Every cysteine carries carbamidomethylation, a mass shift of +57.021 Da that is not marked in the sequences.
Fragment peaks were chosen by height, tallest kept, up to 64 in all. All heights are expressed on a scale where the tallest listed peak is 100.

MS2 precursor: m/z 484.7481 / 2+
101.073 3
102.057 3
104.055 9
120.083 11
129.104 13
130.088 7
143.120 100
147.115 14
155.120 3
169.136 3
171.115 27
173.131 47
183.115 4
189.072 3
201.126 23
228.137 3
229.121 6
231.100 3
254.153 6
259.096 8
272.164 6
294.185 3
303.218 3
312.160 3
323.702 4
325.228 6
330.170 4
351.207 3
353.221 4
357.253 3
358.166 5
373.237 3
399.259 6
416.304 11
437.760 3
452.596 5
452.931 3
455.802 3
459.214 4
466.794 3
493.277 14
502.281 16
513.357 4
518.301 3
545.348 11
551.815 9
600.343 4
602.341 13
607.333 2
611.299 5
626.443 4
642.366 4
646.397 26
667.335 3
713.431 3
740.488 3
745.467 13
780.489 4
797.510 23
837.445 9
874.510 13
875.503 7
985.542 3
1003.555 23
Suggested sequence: MGIEEYVK, 90%
PTMs: none
Formula: C43H69N9O14S
Precursor error: +13.6 ppm
Share of listed intensity explained: 8%
Bonds covered: 4 of 7
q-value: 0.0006
From protein: Ribosomal RNA large subunit methyltransferase H (rlmH, A0A2R8A4B3)
Residues: 18-25
Order not shown by the fragments: E4-V7
Peak labels: 104.055 [immonium M], 130.088 [y1-NH3], 147.115 [y1], 189.072 [b2], 667.335 [y5], 837.445 [y7]

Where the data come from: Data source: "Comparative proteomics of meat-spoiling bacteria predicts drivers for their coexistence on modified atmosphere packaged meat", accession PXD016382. Experimental condition: material: bacterial cells; medium: meat simulation medium; time: exponential growth phase. Enzymatic digestion was performed using trypsin. MS/MS on Q Exactive HF-X, fragmentation by HCD.